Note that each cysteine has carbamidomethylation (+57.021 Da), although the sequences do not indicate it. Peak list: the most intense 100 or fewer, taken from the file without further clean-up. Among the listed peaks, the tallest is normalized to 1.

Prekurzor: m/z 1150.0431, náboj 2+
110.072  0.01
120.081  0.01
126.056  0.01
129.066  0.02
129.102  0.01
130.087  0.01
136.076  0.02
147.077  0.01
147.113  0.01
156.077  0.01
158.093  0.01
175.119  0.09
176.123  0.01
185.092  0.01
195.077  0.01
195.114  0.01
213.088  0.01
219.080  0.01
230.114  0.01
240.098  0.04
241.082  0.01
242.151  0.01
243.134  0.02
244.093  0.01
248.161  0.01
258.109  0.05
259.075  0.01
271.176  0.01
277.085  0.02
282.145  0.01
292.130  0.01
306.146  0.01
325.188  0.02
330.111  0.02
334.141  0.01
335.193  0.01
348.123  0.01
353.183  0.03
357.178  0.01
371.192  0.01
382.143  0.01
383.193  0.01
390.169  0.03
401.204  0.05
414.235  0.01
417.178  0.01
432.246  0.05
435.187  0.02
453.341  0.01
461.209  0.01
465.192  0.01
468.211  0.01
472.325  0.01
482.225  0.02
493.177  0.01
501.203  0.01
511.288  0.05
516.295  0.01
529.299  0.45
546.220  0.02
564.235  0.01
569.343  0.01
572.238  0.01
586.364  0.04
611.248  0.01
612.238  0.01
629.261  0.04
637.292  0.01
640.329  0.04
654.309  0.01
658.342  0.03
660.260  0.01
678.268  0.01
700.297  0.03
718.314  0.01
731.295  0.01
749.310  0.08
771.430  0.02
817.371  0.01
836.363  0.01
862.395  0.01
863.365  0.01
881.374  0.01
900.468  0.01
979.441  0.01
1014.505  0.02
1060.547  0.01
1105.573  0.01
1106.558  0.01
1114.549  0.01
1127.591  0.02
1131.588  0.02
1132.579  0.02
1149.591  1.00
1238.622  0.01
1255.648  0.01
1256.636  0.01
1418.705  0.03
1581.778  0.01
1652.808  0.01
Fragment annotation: {"147.113": "y1", "248.161": "y2", "335.193": "y3", "432.246": "y4", "529.299": "y5", "658.342": "y6", "771.430": "y7", "900.468": "y8", "1014.505": "y9", "1127.591": "y10", "1255.648": "y11", "1418.705": "y12", "1581.778": "y13", "1652.808": "y14", "258.109": "b2", "371.192": "b3", "718.314": "b6", "881.374": "b7", "129.102": "y1-H2O", "130.087": "y1-NH3", "414.235": "y4-H2O", "511.288": "y5-H2O", "640.329": "y6-H2O", "1238.622": "y11-NH3", "240.098": "b2-H2O", "241.082": "b2-NH3", "353.183": "b3-H2O", "482.225": "b4-H2O", "629.261": "b5-H2O", "654.309": "b6-CH4SO", "700.297": "b6-H2O", "817.371": "b7-CH4SO", "863.365": "b7-H2O", "230.114": "a2", "185.092": "int(PS)", "195.114": "int(PP)", "219.080": "int(M[Oxidation]A)", "242.151": "int(QL)", "243.134": "int(LE)", "244.093": "int(NE)", "259.075": "int(EM[Oxidation]-H2O)", "277.085": "int(EM[Oxidation])", "282.145": "int(PPS)", "292.130": "int(YQ)", "330.111": "int(EM[Oxidation]A-H2O)", "348.123": "int(EM[Oxidation]A)", "357.178": "int(LNE)", "382.143": "int(M[Oxidation]AY)", "383.193": "int(PPST)", "390.169": "int(LEM[Oxidation])", "461.209": "int(LEM[Oxidation]A)", "136.076": "immonium Y"}
Best candidate: EQLEM[Oxidation]AYYQLNEIEPPSTK (99%)
Modifications: oxidation on M5
Chemical formula: C101H155N23O36S
Monoisotopic mass: 2298.0726 Da
Precursor mass error: -0.4 ppm
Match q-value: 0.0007
Protein: Probable ATP-dependent RNA helicase spindle-E (LOC118275626, A0A9R0DEC3)
Position in protein: 1119-1137
Organism: Spodoptera frugiperda
Order not shown by the fragments: E1-Q2, E4-M5

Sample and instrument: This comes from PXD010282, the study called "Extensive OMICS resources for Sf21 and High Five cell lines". The study's record names Spodoptera frugiperda and Trichoplusia ni. Experimental condition: strain: Sf21; material: cells; extract: tryptic peptides, high pH reversed-phase prefractionated; method: MaxQuant Andromeda peak list, HCD FTMS. Enzymatic digestion was performed using trypsin. The peak lists were processed by MaxQuant, which moves fragments of known charge to their 1+ m/z.